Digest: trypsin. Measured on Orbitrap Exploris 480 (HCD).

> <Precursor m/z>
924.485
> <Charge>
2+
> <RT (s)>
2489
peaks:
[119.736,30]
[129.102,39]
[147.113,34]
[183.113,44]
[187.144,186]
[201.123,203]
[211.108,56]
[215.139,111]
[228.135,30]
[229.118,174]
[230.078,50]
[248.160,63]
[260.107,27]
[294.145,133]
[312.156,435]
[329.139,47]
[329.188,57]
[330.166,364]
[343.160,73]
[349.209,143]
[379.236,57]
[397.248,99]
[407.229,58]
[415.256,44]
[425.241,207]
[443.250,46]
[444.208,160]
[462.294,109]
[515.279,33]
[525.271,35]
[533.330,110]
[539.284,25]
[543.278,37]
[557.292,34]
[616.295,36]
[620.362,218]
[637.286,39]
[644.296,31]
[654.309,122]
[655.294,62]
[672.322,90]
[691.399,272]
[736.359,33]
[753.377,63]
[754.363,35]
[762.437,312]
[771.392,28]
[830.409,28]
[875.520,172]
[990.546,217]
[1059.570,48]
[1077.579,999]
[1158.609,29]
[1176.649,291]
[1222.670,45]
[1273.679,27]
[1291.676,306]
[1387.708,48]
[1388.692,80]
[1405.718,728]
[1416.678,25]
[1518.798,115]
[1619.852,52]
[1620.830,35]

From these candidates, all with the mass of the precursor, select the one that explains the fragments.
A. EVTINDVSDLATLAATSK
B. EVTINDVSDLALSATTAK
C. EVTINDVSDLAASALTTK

EVTINDVSDLAASALTTK (C). Ion types: b and y; matched: 18 for A, 18 for B and 22 for C.

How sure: 99%
Fragment annotation:
| m/z | ion |
|---|---|
| 129.102 | y1-H2O |
| 147.113 | y1 |
| 187.144 | int TI-CO |
| 201.123 | a2 |
| 211.108 | b2-H2O |
| 215.139 | int TI |
| 228.135 | int IN |
| 229.118 | b2 |
| 230.078 | int ND |
| 248.160 | y2 |
| 312.156 | b3-H2O |
| 330.166 | b3 |
| 343.160 | int IND |
| 349.209 | y3 |
| 415.256 | a4 |
| 425.241 | b4-H2O |
| 443.250 | b4 |
| 444.208 | int TIND |
| 462.294 | y4 |
| 533.330 | y5 |
| 557.292 | b5 |
| 620.362 | y6 |
| 654.309 | b6-H2O |
| 655.294 | b6-NH3 |
| 672.322 | b6 |
| 691.399 | y7 |
| 753.377 | b7-H2O |
| 754.363 | b7-NH3 |
| 762.437 | y8 |
| 771.392 | b7 |
| 875.520 | y9 |
| 990.546 | y10 |
| 1059.570 | y11-H2O |
| 1077.579 | y11 |
| 1176.649 | y12 |
| 1291.676 | y13 |
| 1387.708 | y14-H2O |
| 1388.692 | y14-NH3 |
| 1405.718 | y14 |
| 1518.798 | y15 |
| 1619.852 | y16 |